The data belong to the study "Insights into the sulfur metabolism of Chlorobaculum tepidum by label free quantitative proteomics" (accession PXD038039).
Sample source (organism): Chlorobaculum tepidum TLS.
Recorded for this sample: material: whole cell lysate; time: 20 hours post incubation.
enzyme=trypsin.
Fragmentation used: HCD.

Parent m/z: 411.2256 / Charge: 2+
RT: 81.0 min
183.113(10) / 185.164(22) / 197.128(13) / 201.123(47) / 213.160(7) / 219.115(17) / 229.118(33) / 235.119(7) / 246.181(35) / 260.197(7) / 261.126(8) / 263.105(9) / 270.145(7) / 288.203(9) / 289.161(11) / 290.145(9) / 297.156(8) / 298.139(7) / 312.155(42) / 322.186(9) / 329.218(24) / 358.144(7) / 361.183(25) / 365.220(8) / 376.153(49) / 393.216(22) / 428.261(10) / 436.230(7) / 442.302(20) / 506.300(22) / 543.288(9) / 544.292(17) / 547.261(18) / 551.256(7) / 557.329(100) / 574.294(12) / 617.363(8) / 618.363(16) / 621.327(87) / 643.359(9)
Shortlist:
1. SIDLM[+15.9949]VK: very high, 99%
Formula: C35H64N8O12S
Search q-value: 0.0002
From protein: Small ribosomal subunit protein uS2 (rpsB, Q8KBK6)
Residues: 210-216
Neutral mass: 820.437 Da
Annotation:
183.113(10) "b2-H2O" / 185.164(22) "unassigned" / 197.128(13) "unassigned" / 201.123(47) "b2" / 213.160(7) "unassigned" / 219.115(17) "unassigned" / 229.118(33) "unassigned" / 235.119(7) "unassigned" / 246.181(35) "y2" / 260.197(7) "unassigned" / 261.126(8) "unassigned" / 263.105(9) "unassigned" / 270.145(7) "unassigned" / 288.203(9) "unassigned" / 289.161(11) "unassigned" / 290.145(9) "unassigned" / 297.156(8) "unassigned" / 298.139(7) "b3-H2O" / 312.155(42) "unassigned" / 322.186(9) "unassigned" / 329.218(24) "y3-CH4SO" / 358.144(7) "unassigned" / 361.183(25) "unassigned" / 365.220(8) "unassigned" / 376.153(49) "DLM[+15.9949] internal" / 393.216(22) "y3" / 428.261(10) "unassigned" / 436.230(7) "unassigned" / 442.302(20) "y4-CH4SO" / 506.300(22) "y4" / 543.288(9) "unassigned" / 544.292(17) "unassigned" / 547.261(18) "unassigned" / 551.256(7) "unassigned" / 557.329(100) "y5-CH4SO" / 574.294(12) "unassigned" / 617.363(8) "unassigned" / 618.363(16) "unassigned" / 621.327(87) "y5" / 643.359(9) "unassigned"